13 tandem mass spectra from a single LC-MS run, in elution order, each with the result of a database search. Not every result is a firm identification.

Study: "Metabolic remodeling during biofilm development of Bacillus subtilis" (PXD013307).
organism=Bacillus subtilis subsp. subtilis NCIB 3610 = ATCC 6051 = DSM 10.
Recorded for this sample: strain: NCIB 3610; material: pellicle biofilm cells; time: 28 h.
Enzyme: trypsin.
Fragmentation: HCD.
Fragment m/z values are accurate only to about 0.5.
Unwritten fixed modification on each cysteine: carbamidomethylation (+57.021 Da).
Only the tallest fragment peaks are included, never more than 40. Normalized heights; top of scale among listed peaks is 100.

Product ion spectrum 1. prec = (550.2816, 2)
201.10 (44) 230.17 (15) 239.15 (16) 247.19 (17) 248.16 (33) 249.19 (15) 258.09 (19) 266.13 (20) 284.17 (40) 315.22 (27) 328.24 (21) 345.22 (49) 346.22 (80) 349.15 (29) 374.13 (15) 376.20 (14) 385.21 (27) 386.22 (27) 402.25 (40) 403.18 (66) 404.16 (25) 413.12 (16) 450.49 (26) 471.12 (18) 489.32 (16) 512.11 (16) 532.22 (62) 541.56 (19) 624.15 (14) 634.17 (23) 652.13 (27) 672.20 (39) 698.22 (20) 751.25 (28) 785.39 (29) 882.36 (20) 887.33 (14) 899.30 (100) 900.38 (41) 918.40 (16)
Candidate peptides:
1) TVNLCVEHK (99%)
Monoisotopic mass: 1098.5492 Da
Mass error: -0.5 ppm
Intensity explained: 35%
Bonds covered: 5 of 8
Protein match: Uncharacterized protein YdbB (ydbB, P96597)
Taxon: Bacillus subtilis
Neutral mass: 1098.549 Da
Stretches of unproven order: T1-V2, C5-V6, H8-K9
Annotation:
201.10,b2+
266.13,y2-H2O+
284.17,y2+
315.22,b3+
413.12,y3+
450.49,y7++
541.56,precursor-H2O++
672.20,y5+
785.39,y6+
882.36,y7-NH3+
899.30,y7+
900.38,y7+ isotope

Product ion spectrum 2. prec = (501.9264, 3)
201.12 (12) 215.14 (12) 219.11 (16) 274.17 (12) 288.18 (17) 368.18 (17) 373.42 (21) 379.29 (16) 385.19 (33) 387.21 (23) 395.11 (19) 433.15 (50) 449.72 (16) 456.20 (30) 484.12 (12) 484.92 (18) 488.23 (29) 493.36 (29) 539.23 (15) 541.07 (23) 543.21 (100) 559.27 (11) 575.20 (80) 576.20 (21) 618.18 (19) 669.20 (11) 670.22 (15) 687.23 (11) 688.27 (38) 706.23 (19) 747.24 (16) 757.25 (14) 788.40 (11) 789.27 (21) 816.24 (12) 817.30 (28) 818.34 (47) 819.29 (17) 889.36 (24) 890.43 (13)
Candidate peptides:
1) EDKADEQISTIVR (99%)
Monoisotopic mass: 1502.7577 Da
Mass error: -0.2 ppm
Intensity explained: 31%
Bonds covered: 5 of 12
Protein match: Anthranilate synthase component 1 (trpE, P03963)
Taxon: Bacillus subtilis
Neutral mass: 1502.757 Da
Stretches of unproven order: E1-Q7, V12-R13
Annotation:
274.17,y2+
288.18,y5++
387.21,y3+
456.20,b8-H2O++
488.23,y4+
541.07,b5-H2O+
559.27,b5+ or b10++
575.20,y5+
576.20,y5+ isotope
688.27,y6+ or b6+
816.24,b7+

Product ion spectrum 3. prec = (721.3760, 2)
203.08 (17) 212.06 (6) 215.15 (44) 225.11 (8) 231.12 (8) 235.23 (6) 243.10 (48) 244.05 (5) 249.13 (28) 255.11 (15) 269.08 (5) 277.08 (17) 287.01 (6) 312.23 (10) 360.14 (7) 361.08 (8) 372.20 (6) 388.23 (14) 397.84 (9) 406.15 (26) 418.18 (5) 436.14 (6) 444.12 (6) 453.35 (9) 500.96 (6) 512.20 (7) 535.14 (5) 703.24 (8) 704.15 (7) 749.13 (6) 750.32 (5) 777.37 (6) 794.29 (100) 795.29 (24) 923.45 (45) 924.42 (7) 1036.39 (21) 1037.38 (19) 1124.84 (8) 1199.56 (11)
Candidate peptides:
1) ELYIEPNASIHR (99%)
Monoisotopic mass: 1440.7361 Da
Mass error: +0.9 ppm
Intensity explained: 65%
Bonds covered: 6 of 11
Protein match: Polyketide synthase PksN (pksN, O31782)
Taxon: Bacillus subtilis
Neutral mass: 1440.737 Da
Stretches of unproven order: E1-L2, P6-A8, S9-I10, H11-R12
Annotation:
215.15,a2+
225.11,b2-H2O+
243.10,b2+
312.23,y2+
388.23,b3-H2O+
397.84,y7++
406.15,b3+
453.35,y8-H2O++
512.20,y4+
777.37,y7-NH3+
794.29,y7+
795.29,y7+ isotope
923.45,y8+
924.42,y8+ isotope
1036.39,y9+
1199.56,y10+

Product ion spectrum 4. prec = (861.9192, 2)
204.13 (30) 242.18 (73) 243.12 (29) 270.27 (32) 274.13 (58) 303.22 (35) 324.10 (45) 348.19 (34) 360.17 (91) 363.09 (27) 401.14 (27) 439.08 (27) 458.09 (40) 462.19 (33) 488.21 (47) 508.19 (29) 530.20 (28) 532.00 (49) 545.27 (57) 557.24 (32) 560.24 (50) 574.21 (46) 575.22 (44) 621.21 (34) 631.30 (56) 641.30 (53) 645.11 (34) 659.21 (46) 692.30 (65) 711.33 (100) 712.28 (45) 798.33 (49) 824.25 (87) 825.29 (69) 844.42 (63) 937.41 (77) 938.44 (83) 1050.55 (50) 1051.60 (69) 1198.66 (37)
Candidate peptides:
1) YCDSFIILHNGEVR (99%)
Monoisotopic mass: 1721.8195 Da
Mass error: +2.5 ppm
Intensity explained: 28%
Bonds covered: 8 of 13
Protein match: ABC-type transporter ATP-binding protein EcsA (ecsA, P55339)
Taxon: Bacillus subtilis
Neutral mass: 1721.824 Da
Stretches of unproven order: Y1-C2, S4-F5, N10-E12, V13-R14
Annotation:
274.13,y2+
324.10,b2+
439.08,b3+
508.19,b4-H2O+
574.21,y5+
711.33,y6+
712.28,y6+ isotope
824.25,y7+
937.41,y8+
1050.55,y9+

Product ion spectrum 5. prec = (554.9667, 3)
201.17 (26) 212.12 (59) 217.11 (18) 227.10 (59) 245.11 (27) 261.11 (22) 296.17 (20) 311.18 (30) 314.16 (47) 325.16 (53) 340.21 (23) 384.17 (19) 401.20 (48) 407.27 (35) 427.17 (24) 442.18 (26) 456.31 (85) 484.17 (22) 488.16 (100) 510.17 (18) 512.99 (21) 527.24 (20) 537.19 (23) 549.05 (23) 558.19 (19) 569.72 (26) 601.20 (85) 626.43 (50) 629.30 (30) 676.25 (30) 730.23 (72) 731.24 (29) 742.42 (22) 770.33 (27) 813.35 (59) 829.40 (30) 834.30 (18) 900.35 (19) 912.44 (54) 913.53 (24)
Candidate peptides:
1) GSGPIILLVHGGGGDADK (90%)
Monoisotopic mass: 1661.8737 Da
Mass error: +2.8 ppm
Intensity explained: 30%
Bonds covered: 5 of 17
Protein match: Uncharacterized hydrolase YraK (yraK, O07937)
Taxon: Bacillus subtilis
Neutral mass: 1661.878 Da
Stretches of unproven order: G1-I5, G11-K18
Annotation:
245.11,y2-NH3+
407.27,y9++
488.16,y15+++ or y5-NH3+
549.05,precursor-H2O+++
569.72,y12++
626.43,y13++
676.25,y8+
813.35,y9+
912.44,y10+
913.53,y10+ isotope

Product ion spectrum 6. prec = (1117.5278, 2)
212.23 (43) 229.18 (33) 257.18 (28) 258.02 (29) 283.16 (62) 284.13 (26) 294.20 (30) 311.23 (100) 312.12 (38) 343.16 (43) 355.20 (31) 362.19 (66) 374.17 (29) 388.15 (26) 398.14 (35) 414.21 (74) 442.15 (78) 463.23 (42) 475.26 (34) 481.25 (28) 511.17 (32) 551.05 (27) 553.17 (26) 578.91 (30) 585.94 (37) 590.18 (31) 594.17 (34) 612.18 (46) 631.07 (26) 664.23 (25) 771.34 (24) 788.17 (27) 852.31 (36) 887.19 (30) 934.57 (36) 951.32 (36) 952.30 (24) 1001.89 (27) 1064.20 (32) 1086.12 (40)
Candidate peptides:
1) MPGGVSTPEQWLVM[+15.9949]DDLSQK (90%)
Monoisotopic mass: 2233.0395 Da
Mass error: +0.7 ppm
Intensity explained: 35%
Bonds covered: 8 of 19
Protein match: Sulfite reductase [NADPH] hemoprotein beta-component (cysI, O32213)
Taxon: Bacillus subtilis
Neutral mass: 2233.041 Da
Stretches of unproven order: M1-P2, S6-L12, M14-D15, S18-K20
Annotation:
229.18,b2+
257.18,y2-H2O+
258.02,a3+
343.16,b4+
362.19,y3+
442.15,b5+
475.26,y4+
511.17,b6-H2O+
590.18,y5+
612.18,b7-H2O+
852.31,y7+
951.32,y8+
952.30,y8+ isotope

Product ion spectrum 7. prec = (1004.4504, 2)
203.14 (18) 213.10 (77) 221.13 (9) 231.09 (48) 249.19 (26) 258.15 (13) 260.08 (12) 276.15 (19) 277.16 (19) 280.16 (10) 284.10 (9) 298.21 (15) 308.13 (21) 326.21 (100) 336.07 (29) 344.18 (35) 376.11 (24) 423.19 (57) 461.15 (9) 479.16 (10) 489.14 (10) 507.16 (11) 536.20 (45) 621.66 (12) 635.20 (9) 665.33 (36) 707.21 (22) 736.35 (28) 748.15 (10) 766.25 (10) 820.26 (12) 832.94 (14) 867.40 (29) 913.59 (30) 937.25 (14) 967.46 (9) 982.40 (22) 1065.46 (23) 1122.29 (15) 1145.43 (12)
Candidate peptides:
1) ETIYGDSPYDMAELFEK (99%)
Monoisotopic mass: 2006.8819 Da
Mass error: +2.2 ppm
Intensity explained: 64%
Bonds covered: 12 of 16
Protein match: 1-(5-phosphoribosyl)-5-[(5-phosphoribosylamino)methylideneamino] imidazole-4-carboxamide isomerase (hisA, O35006)
Taxon: Bacillus subtilis
Neutral mass: 2006.886 Da
Stretches of unproven order: E1-T2, G5-S7, E16-K17
Annotation:
203.14,a2+
213.10,b2-H2O+
231.09,b2+
258.15,y2-H2O+
276.15,y2+
326.21,b3-H2O+
344.18,b3+
423.19,y3+
479.16,a4+
489.14,b4-H2O+
507.16,b4+
536.20,y4+
665.33,y5+
736.35,y6+
766.25,b7+
832.94,y14++
867.40,y7+
982.40,y8+
1145.43,y9+

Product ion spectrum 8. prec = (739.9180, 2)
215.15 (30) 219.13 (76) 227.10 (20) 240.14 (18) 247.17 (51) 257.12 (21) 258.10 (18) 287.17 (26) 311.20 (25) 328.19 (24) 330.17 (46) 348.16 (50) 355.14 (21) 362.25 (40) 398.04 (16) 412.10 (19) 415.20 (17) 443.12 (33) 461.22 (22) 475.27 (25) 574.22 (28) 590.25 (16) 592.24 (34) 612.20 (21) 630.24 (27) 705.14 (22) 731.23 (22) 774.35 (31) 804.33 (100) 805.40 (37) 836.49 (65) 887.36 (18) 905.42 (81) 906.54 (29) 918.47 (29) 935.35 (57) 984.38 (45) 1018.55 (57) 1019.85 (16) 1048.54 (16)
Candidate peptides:
1) FVTLLTPDGQFLK (99%)
Monoisotopic mass: 1477.8181 Da
Mass error: +2.3 ppm
Intensity explained: 49%
Bonds covered: 6 of 12
Protein match: Anti-sigma-I factor RsgI (rsgI, O31655)
Taxon: Bacillus subtilis
Neutral mass: 1477.821 Da
Stretches of unproven order: F1-V2, P7-D8, G9-K13
Annotation:
219.13,a2+
247.17,b2+
330.17,b3-H2O+
348.16,b3+
443.12,b4-H2O+
461.22,b4+
574.22,b5+
592.24,y5+
804.33,y7+
805.40,y7+ isotope
887.36,b8+
905.42,y8+
906.54,y8+ isotope
1018.55,y9+

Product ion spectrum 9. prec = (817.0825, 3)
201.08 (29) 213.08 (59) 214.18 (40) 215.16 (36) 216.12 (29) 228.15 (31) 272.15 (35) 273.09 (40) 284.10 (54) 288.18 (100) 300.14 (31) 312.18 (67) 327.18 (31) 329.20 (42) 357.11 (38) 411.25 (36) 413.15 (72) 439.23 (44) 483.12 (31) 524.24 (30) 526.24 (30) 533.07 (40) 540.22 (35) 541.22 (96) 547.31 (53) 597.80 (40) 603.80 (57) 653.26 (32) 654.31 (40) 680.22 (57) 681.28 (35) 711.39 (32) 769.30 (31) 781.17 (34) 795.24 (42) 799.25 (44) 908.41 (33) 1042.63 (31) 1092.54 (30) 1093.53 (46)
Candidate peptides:
1) TNGITAPNPFSQAELIENIYEK (90%)
Monoisotopic mass: 2448.2173 Da
Mass error: +3.4 ppm
Intensity explained: 11%
Bonds covered: 5 of 21
Protein match: Polyketide synthase PksM (pksM, P40872)
Taxon: Bacillus subtilis
Neutral mass: 2448.226 Da
Stretches of unproven order: T1-G3, I4-N8, P9-L15, E17-I19, Y20-K22
Annotation:
273.09,b3+
439.23,y3+
769.30,b8+
795.24,y6+
908.41,y7+

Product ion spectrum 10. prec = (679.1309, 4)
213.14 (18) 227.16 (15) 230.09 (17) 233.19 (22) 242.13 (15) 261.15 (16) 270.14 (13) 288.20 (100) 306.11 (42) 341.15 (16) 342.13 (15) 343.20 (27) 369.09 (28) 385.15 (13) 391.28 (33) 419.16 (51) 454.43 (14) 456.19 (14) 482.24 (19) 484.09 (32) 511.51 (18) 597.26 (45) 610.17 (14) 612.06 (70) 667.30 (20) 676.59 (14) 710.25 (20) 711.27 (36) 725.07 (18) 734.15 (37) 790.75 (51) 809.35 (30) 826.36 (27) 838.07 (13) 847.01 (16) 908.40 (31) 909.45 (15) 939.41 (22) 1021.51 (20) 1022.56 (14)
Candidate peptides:
1) ALLREPEVLLLDEPFGALDAFTRK (90%)
Monoisotopic mass: 2712.4851 Da
Mass error: +3.5 ppm
Intensity explained: 41%
Bonds covered: 10 of 23
Protein match: Aliphatic sulfonates import ATP-binding protein SsuB (ssuB, P97027)
Taxon: Bacillus subtilis
Neutral mass: 2712.494 Da
Stretches of unproven order: A1-R4, P6-E7, P14-L18, D19-K24
Annotation:
270.14,a3+
369.09,y6++
454.43,b4+
511.51,b9++
612.06,y11++
667.30,y12-H2O++
676.59,y12++
711.27,y19+++
734.15,y13++
790.75,y14++
809.35,b7+
847.01,y15++
908.40,b8+
909.45,b8+ isotope
1021.51,b9+
1022.56,b9+ isotope

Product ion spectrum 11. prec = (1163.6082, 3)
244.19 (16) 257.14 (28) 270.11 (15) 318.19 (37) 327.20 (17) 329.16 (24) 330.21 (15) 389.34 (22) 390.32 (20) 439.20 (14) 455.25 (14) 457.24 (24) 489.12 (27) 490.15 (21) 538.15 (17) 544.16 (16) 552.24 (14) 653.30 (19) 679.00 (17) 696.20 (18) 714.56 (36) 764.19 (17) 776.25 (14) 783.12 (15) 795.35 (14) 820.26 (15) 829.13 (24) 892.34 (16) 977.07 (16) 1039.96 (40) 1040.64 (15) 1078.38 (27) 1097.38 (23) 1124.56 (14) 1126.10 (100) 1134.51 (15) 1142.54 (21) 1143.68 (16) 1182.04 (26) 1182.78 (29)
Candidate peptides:
1) IGFVGAGSMAEAMINGILQSGITKPEHIYITNR (60%)
Neutral mass: 3487.803 Da
Annotation:
318.19,b3+
820.26,b9+
1124.56,y9-H2O+
1126.10,y32+++
1134.51,y20++
1142.54,y9+
1143.68,y9+ isotope

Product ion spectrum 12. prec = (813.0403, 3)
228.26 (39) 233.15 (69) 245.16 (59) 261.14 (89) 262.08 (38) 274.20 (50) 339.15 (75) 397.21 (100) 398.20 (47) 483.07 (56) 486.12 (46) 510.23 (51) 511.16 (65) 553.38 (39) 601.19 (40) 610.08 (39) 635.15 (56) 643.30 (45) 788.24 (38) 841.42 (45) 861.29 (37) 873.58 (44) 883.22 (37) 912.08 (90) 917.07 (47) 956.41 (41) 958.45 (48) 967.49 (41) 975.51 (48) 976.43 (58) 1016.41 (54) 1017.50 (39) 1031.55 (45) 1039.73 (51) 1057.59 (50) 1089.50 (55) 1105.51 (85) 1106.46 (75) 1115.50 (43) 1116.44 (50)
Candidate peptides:
1) [-17.0265]-QINFDEMDNEIPFLLSSGDNR (90%)
Monoisotopic mass: 2436.0904 Da
Mass error: +3.6 ppm
Intensity explained: 26%
Bonds covered: 5 of 20
Protein match: Sporulation kinase E (kinE, O31661)
Taxon: Bacillus subtilis
Neutral mass: 2436.099 Da
Stretches of unproven order: Q1-N3, E6-I11, P12-L15, S16-R21
Annotation:
339.15,b3+
486.12,b4+
553.38,y10++
601.19,b5+
610.08,y11++ or b10++
635.15,y6+
861.29,y8+ or b7+
976.43,y17++ or b8+
1105.51,y10+
1106.46,y10+ isotope

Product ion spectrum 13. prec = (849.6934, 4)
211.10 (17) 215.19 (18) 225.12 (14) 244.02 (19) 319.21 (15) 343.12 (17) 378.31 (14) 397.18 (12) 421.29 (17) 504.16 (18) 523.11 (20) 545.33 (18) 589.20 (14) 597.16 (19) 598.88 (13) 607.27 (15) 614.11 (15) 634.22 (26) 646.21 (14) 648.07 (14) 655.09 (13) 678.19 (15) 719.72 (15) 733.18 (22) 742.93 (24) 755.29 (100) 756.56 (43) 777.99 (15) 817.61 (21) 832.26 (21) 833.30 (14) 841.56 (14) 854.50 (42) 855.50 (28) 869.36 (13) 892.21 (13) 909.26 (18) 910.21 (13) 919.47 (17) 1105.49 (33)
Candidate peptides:
1) ACDGFNIMPPLLPEGIEVFVDQVVPILQER (90%)
Monoisotopic mass: 3394.7305 Da
Mass error: +4.1 ppm
Intensity explained: 36%
Bonds covered: 5 of 29
Protein match: N-acetyl-S-(2-succino)cysteine monooxygenase (scmK, P54950)
Taxon: Bacillus subtilis
Neutral mass: 3394.744 Da
Stretches of unproven order: A1-M8, P9-V20, D21-V23, P25-I26, L27-R30
Annotation:
319.21,a3+
378.31,y6++
523.11,a5+
545.33,y4+
598.88,y10++
755.29,y6+
854.50,y7+
855.50,y7+ isotope
892.21,b8-NH3+ or y15++
909.26,b8+
910.21,b8+ isotope